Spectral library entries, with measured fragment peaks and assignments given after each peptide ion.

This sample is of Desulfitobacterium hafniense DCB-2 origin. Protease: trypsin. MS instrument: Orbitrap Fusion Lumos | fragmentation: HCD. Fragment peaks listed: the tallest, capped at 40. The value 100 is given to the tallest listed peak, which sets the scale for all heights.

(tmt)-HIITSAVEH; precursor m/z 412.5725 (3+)
[110.072 21] Imm-H
[143.119 2]
[155.083 2]
[156.078 48] y1
[159.078 2] int(SA)
[161.093 2] int(TS-CO)
[170.122 7]
[171.078 7] int(TS-H2O)
[173.151 3]
[175.157 3]
[176.161 6]
[184.119 5] b1²⁺
[189.088 2] int(TS)
[199.182 2]
[221.105 5]
[226.664 2]
[229.120 2] int(VE)
[230.172 31] cleaved tag
[242.115 12] int(TSA-H2O)
[249.100 15]
[258.147 2] int(SAV)
[260.126 6] int(TSA)
[267.110 23] y2-H2O
[283.207 4]
[285.121 12] y2
[331.200 2]
[338.723 2] b4-H2O²⁺
[339.237 20] a1
[359.195 2] int(TSAV)
[367.232 100] b1
[373.234 2]
[384.190 4] y3
[452.321 8] a2
[455.228 3] y4
[459.270 3]
[480.316 38] b2
[542.260 3] y5
[556.323 3]
[593.401 3] b3
[643.307 3] y6
Estimated confidence: almost certain, 99%

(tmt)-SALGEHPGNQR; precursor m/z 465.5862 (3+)
[102.056 4] Imm-E
[110.072 91] Imm-H
[116.071 4]
[155.082 4] int(PG)
[158.093 3] y1-NH3
[175.120 11] y1
[178.253 5]
[221.105 4]
[230.172 10] cleaved tag
[235.120 3] int(HP)
[269.126 9] int(PGN)
[286.153 24] y5²⁺
[293.884 6]
[295.880 3]
[303.179 3] y2
[317.204 10] b1
[324.132 3] int(GEH)
[345.677 3]
[360.247 7] a2
[371.856 4]
[388.242 25] b2
[397.185 5] int(PGNQ)
[400.196 3] y3-NH3
[412.729 4] b6²⁺
[417.223 5] y3
[447.316 4]
[457.218 3] y4-NH3
[473.332 5] a3
[474.245 35] y4
[501.327 19] b3
[537.244 3]
[554.271 14] y5-NH3
[558.349 41] b4
[571.298 100] y5
[659.397 36] a5
[687.392 62] b5
[708.357 5] y6
[796.456 4] a6
[824.452 3] b6
[894.422 4] y8
Estimated confidence: almost certain, 99%

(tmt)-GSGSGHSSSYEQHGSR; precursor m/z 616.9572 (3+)
[100.113 13]
[110.072 93] Imm-H
[116.071 19]
[146.082 6]
[173.130 12]
[175.120 9] y1
[178.248 35]
[178.255 98]
[195.089 6] int(GH)
[201.124 6]
[215.177 6]
[259.131 7]
[319.175 13] y3
[342.688 29]
[356.685 28] b6²⁺
[386.203 14]
[391.197 12] b7-H2O²⁺
[400.201 6] b7²⁺
[420.717 7]
[435.715 6]
[451.089 5]
[456.234 6] y4
[478.227 7] b9-H2O²⁺
[491.291 6]
[518.281 27] b4
[547.308 16] a5
[557.294 6] b5-H2O
[575.303 100] b5
[584.294 11] y5
[596.264 6]
[713.339 12] y6
[876.402 8] y7
[963.432 20] y8
[965.436 9]
[1050.466 22] y9
[1137.497 26] y10
[1283.505 6]
[1423.415 6]
[1666.949 6]
[1815.285 6]
Estimated confidence: almost certain, 99%

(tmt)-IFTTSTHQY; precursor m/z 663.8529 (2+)
[110.072 100] Imm-H
[155.094 9]
[178.253 6]
[182.082 9] y1
[211.120 4] int(TH-CO)
[230.172 33] cleaved tag
[239.115 6] int(TH)
[247.109 14]
[249.100 6]
[266.126 13] int(HQ)
[292.131 33] y2-H2O
[293.115 22] y2-NH3
[315.262 17] a1
[343.257 30] b1
[372.221 5]
[412.164 15]
[447.201 7] y3
[490.326 25] b2
[495.288 5]
[500.280 4] b7-H2O²⁺
[517.798 11]
[563.379 4] a3
[573.315 4] b8²⁺
[573.364 7] b3-H2O
[591.374 23] b3
[648.396 6]
[655.338 5] parent-NH3²⁺
[674.411 12] b4-H2O
[692.422 28] b4
[751.459 10] a5
[761.443 30] b5-H2O
[779.454 48] b5
[818.465 10]
[834.496 6]
[836.476 13]
[844.481 9]
[852.507 25] a6
[862.492 55] b6-H2O
[880.502 44] b6
[989.566 6]
Estimated confidence: almost certain, 99%

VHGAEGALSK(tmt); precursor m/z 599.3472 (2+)
[110.069 3]
[110.072 61] Imm-H
[116.071 7]
[138.067 5]
[146.082 5]
[164.119 15]
[166.062 59]
[167.094 5] int(HG-CO)
[173.151 5]
[178.250 12]
[178.257 6]
[195.089 33] int(HG)
[209.141 29] a2
[220.109 43]
[230.171 32] cleaved tag
[237.136 93] b2
[248.116 11]
[258.110 4] int(GAE)
[266.126 11] int(HGA)
[276.147 7] b3-H2O
[294.158 34] b3
[337.200 4] a4
[365.195 7] b4
[376.278 23] y1
[395.169 8] int(HGAE)
[463.310 48] y2
[466.243 4]
[523.230 6]
[549.812 18] y9²⁺
[576.395 32] y3
[581.829 7]
[622.297 4] b7
[636.312 4]
[647.432 11] y4
[704.454 33] y5
[815.486 6] y6-H2O
[833.496 26] y6
[904.534 21] y7
[943.546 5] y8-H2O
[961.556 100] y8
Estimated confidence: almost certain, 99%

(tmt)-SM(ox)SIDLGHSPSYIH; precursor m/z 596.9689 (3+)
[110.072 80] Imm-H
[136.077 13] Imm-Y
[156.078 100] y1
[167.094 7] int(GH-CO)
[185.093 8] int(SP)
[195.089 7] int(GH)
[225.100 8] int(HS)
[230.172 6] cleaved tag
[254.115 6]
[269.162 11] y2
[282.121 5] int(GHS)
[289.209 6] a1
[317.204 5] b1
[330.147 9] int(PSY-H2O)
[348.158 13] int(PSY)
[417.179 4]
[433.247 5]
[435.190 5] int(SPSY)
[461.242 4] int(PSYI)
[464.241 8] b2
[487.274 7] b3-CH4SO
[511.780 4]
[529.782 5]
[543.780 4] b8²⁺
[548.275 4]
[551.273 12] b3
[555.297 10]
[587.295 7] b9²⁺
[600.359 5] b4-CH4SO
[616.312 13] y5
[703.344 9] y6
[705.866 4]
[706.371 5]
[715.386 49] b5-CH4SO
[779.385 27] b5
[828.470 8] b6-CH4SO
[885.492 30] b7-CH4SO
[892.469 8] b6
[949.490 23] b7
[1022.551 4] b8-CH4SO
Estimated confidence: almost certain, 99%